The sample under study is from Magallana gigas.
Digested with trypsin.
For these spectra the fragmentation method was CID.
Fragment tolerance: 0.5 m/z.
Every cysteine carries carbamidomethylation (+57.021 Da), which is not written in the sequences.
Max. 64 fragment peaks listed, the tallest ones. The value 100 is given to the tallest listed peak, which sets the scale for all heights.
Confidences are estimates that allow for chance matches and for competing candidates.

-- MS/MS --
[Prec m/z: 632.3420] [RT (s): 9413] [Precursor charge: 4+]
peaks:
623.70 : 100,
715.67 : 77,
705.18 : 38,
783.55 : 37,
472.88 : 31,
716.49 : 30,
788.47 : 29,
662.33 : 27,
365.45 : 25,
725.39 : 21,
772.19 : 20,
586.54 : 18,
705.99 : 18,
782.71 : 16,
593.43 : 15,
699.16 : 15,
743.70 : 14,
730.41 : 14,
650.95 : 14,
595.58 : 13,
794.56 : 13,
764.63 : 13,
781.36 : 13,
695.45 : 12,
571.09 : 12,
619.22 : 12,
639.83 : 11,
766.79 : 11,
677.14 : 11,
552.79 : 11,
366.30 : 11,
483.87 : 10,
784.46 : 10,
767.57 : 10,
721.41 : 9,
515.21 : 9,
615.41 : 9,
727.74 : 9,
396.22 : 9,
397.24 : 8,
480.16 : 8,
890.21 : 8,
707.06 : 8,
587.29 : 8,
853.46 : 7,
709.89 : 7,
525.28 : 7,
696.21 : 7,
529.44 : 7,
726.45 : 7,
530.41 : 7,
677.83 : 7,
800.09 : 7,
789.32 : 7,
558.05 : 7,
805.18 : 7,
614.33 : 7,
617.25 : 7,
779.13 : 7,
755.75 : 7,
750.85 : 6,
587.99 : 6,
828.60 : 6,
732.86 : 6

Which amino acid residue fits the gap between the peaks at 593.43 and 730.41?
Gap: 136.98 | Match: histidine (H) | Residue mass: 137.06

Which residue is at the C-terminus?
It is lysine (K).

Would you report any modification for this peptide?
No modification to report.

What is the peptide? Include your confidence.
#1 QGLDEAEKILEKIDTLHLDFAK | 99%

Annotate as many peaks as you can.
365.45 = y3, 396.22 = b4-H2O, 472.88 = y8(2+), 525.28 = b5-H2O, 593.43 = y5, 614.33 = b6, 650.95 = y11(2+), 705.18 = y18(3+), 715.67 = y12(2+), 730.41 = y6, 772.19 = y13(2+), 828.60 = y14(2+), 853.46 = b8-H2O

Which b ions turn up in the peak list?
b6.

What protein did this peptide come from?
Alpha-actinin, sarcomeric (CGI_10003110, K1RH58), residues 484 to 505.